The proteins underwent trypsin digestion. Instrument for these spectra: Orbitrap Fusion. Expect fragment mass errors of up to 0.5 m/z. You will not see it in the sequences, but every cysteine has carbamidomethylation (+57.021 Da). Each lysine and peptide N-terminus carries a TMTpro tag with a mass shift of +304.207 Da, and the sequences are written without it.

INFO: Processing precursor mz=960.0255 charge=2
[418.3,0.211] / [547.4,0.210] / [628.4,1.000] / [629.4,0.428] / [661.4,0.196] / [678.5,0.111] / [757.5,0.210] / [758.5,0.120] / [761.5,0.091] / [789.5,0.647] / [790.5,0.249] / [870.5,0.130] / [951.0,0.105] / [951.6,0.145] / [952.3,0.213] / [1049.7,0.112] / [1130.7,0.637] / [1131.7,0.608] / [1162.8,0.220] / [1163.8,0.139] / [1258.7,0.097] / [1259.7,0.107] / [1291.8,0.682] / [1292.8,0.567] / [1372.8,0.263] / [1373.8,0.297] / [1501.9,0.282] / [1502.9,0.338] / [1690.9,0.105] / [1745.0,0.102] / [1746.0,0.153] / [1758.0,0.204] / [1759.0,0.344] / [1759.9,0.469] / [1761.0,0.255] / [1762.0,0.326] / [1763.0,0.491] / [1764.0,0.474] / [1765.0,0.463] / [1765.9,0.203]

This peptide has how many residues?
Residue count: 13.

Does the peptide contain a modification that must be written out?
No, there is none to report.

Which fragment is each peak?
y5 at 628.4; y6 +E at 757.5; y7 +I at 870.5; y9 +PY at 1130.7; y10 +Q at 1258.7; y11 +N at 1372.8; y12 +E at 1501.9; b1 +L at 418.3; b2 +E at 547.4; b3 +N at 661.4; b4 +Q at 789.5; b6 +PY at 1049.7; b7 +I at 1162.8; b8 +E at 1291.8; b12 at 1745.0; a4 at 761.5; prec-H2O++ at 951.0; y5 M+1 at 629.4; y6 M+1 at 758.5; b4 M+1 at 790.5; b7 M+1 at 1163.8; b8 M+1 at 1292.8

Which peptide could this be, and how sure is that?
LENQPYIEGPWLR
P(correct): 90%

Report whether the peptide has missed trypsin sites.
None were missed.

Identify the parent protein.
Probable threonine protease PRSS50 (PRSS50, A0A5F7ZGK0), residues 20 to 32.

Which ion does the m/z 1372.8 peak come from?
What appears at m/z 1372.8 is y11, namely the last 11 residues (NQPYIEGPWLR), charge 1+.

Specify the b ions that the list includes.
b1, b2, b3, b4, b6, b7, b8 and b12.